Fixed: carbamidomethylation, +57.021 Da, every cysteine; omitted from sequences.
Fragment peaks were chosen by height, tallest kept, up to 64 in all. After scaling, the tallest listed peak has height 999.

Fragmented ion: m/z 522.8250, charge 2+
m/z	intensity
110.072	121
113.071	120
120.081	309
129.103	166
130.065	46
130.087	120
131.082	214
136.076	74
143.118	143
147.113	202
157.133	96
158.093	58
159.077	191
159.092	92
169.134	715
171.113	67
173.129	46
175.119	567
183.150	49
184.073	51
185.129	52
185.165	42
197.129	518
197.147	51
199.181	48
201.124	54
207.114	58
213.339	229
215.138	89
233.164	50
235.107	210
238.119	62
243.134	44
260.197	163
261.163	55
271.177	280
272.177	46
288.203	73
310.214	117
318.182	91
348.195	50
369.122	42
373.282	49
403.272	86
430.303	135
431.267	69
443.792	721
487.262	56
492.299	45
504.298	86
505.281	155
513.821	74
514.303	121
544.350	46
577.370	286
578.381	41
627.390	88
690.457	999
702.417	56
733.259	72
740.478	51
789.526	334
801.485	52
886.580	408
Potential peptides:
1) GTPVLFGILK (secure)
Theoretical neutral mass: 1043.6379 Da; Bond coverage: 8 of 9; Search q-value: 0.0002; Source protein: GDH/6PGL endoplasmic bifunctional protein (h6pd, E7FGT2); Protein positions: 80-89; Precursor neutral mass: 1043.635 Da; Order not shown by the fragments: G1-T2
Labelled peaks: immonium F = 120.081, y(1)-18 = 129.103, y(1)-17 = 130.087, a(2) = 131.082, internal-GI-28 = 143.118, y(1) = 147.113, b(2) = 159.077, internal-PV-28 = 169.134, internal-GI = 171.113, internal-PV = 197.129, internal-LF-28 = 233.164, b(3)-18 = 238.119, y(2) = 260.197, internal-LF = 261.163, internal-PVL = 310.214, internal-LFG = 318.182, y(3) = 373.282, y(4) = 430.303, internal-LFGI = 431.267, y(8)^2+ = 443.792, precursor-18^2+ = 513.821, internal-PVLFG = 514.303, y(5) = 577.370, internal-PVLFGI = 627.390, y(6) = 690.457, y(7) = 789.526, y(8) = 886.580

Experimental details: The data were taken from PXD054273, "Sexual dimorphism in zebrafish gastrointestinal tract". The sample material stems from Danio rerio. The sample: material: gastrointestinal tract. Digested with trypsin. Mass spectrometer Q Exactive HF, fragmentation HCD.